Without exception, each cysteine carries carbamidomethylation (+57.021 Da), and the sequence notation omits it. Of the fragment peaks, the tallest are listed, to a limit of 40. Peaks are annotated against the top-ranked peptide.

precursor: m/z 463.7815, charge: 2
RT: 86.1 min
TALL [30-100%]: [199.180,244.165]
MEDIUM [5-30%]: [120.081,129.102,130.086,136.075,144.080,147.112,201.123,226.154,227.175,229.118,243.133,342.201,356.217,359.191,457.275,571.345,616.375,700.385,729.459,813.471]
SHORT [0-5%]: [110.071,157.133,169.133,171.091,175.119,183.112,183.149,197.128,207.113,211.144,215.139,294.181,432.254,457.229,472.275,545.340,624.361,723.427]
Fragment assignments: 147.112: y1 +K | 244.165: y2 +P | 359.191: y3 +D | 472.275: y4 +I | 571.345: y5 +V | 700.385: y6 +E | 813.471: y7 +L | 227.175: b2 +IL | 356.217: b3 +E | 129.102: y1-H2O | 130.086: y1-NH3 | 226.154: y2-H2O | 199.180: a2 | 201.123: EV-CO internal | 215.139: LE-CO internal | 229.118: EV internal | 243.133: LE internal | 342.201: LEV internal | 457.229: EVID internal
Candidate: ILEVIDPK - very strong
Modifications: none
Calculated monoisotopic mass: 925.5484 Da
Precursor mass error: +0.0 ppm
Explained intensity: 75%
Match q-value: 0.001
Neutral mass: 925.548 Da
Order taken from the database: none

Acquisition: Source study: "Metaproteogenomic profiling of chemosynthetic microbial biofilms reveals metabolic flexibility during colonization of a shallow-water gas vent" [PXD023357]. Peptides were produced with trypsin as the protease.